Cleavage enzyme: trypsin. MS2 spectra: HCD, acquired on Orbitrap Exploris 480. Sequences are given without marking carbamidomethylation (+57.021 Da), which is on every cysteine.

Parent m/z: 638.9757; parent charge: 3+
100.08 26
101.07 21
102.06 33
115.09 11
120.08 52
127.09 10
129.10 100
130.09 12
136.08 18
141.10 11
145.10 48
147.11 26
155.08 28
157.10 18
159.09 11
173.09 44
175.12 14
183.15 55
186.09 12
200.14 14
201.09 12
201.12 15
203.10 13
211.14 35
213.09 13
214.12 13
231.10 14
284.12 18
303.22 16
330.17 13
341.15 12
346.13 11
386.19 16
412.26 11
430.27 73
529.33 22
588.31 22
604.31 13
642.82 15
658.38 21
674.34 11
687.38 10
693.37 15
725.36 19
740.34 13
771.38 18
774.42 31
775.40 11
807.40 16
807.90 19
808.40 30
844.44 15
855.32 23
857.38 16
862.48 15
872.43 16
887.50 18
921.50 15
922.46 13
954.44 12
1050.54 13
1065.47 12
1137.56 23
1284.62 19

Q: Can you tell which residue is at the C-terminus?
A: Residue: lysine (K).

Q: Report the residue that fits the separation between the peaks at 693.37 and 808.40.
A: The residue matching the gap of 115.03 is aspartate (D), residue mass 115.03.

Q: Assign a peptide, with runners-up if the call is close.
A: ATETDIFSELDQFDRK (secure, 99%)

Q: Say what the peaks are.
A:
mz,ion
101.07,immonium Q
102.06,immonium E
120.08,immonium F
129.10,y1-H2O
130.09,y1-NH3
145.10,a2
147.11,y1
155.08,b2-H2O
173.09,b2
284.12,b3-H2O
303.22,y2
330.17,int(TDI)
346.13,int(ETD)
642.82,y10^2
693.37,y5
807.40,y13^2
807.90,y13^2 iso1
808.40,y6
1050.54,y8
1137.56,y9
1284.62,y10

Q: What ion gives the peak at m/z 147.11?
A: The m/z 147.11 peak is y1, meaning the last residue (K), charge 1+.